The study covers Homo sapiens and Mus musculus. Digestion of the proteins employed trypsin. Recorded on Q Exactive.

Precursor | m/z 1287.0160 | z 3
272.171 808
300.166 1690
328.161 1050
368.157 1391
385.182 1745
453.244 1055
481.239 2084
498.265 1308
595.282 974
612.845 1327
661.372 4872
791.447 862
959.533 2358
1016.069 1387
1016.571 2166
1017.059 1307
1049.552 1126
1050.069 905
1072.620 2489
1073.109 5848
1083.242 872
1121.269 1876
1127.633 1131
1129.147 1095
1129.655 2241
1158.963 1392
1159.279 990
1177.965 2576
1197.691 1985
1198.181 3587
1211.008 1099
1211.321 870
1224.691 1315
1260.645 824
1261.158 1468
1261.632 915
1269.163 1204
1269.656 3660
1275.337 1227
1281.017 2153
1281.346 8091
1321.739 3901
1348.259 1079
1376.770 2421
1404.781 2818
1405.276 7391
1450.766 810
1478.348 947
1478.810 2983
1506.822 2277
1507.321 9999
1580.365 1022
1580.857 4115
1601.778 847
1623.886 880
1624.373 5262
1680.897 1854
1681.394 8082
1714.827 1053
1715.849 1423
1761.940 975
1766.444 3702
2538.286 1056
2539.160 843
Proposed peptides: {"GGNVGINSFGFGGSN[Deamidated]VHIILRPNTQPPPAPAPHATLPR": "tentative", "GGNVGINSFGFGGSNVHIILRPN[Deamidated]TQPPPAPAPHATLPR": "speculative", "GGNVGINSFGFGGSNVHIILRPNTQ[Deamidated]PPPAPAPHATLPR": "speculative"}
The doubt is over which residue is modified.
Protein match: Fatty acid synthase (FASN, P49327)
Location: 385-422
Taxon: Homo sapiens
Neutral mass: 3858.026 Da
What each peak is, assuming the first: [(272.171, "y(2)"), (300.166, "a(4)"), (328.161, "b(4)"), (368.157, "b(5)-NH3"), (385.182, "b(5)"), (481.239, "b(6)-NH3"), (498.265, "b(6)"), (595.282, "b(7)-NH3"), (612.845, "y(12)(2+)"), (661.372, "y(13)(2+)"), (791.447, "y(7)"), (959.533, "y(9)"), (1016.069, "y(19)(2+)"), (1016.571, "y(19)(2+) iso1"), (1049.552, "b(21)(2+)"), (1072.620, "y(20)(2+)"), (1127.633, "y(11)"), (1129.147, "y(21)(2+)"), (1129.655, "y(21)(2+) iso1"), (1197.691, "y(22)(2+)"), (1224.691, "y(12)"), (1260.645, "b(25)-H2O(2+)"), (1261.158, "b(25)-NH3(2+)"), (1269.656, "b(25)(2+)"), (1281.017, "prec-H2O(3+)"), (1281.346, "prec-NH3(3+)"), (1321.739, "y(13)"), (1348.259, "y(25)(2+)"), (1376.770, "y(26)(2+)"), (1405.276, "y(27)(2+)"), (1450.766, "b(29)(2+)"), (1478.810, "y(28)(2+)"), (1507.321, "y(29)(2+)"), (1580.857, "y(30)(2+)"), (1624.373, "y(31)(2+)"), (1681.394, "y(32)(2+)"), (1715.849, "b(18)"), (1761.940, "y(17)"), (1766.444, "y(34)(2+)"), (2538.286, "b(25)")]